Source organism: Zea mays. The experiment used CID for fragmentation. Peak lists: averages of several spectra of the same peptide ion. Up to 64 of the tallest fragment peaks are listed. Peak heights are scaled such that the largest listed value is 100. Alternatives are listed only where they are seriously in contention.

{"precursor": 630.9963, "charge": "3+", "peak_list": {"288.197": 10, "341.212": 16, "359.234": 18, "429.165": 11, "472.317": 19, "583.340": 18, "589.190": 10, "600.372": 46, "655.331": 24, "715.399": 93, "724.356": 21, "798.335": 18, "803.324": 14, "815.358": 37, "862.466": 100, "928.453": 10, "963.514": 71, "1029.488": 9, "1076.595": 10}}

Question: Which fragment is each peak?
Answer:
  862.466 y7
  715.399 y6
  963.514 y8
  600.372 y5
  815.358 b8
  655.331 b7
  472.317 y4
  798.335 b8-NH3
  359.234 y3
  341.212 b3
  288.197 y2
  1076.595 y9
  1029.488 b10

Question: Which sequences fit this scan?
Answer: IINAGGEC[Carbamidomethyl]LTFDQLALR, secure, 99%

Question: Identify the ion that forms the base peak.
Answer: The annotation at m/z 862.466 is y7, which stands for the last 7 residues (FDQLALR), charge 1+.

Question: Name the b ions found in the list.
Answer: b3, b7, b8 and b10.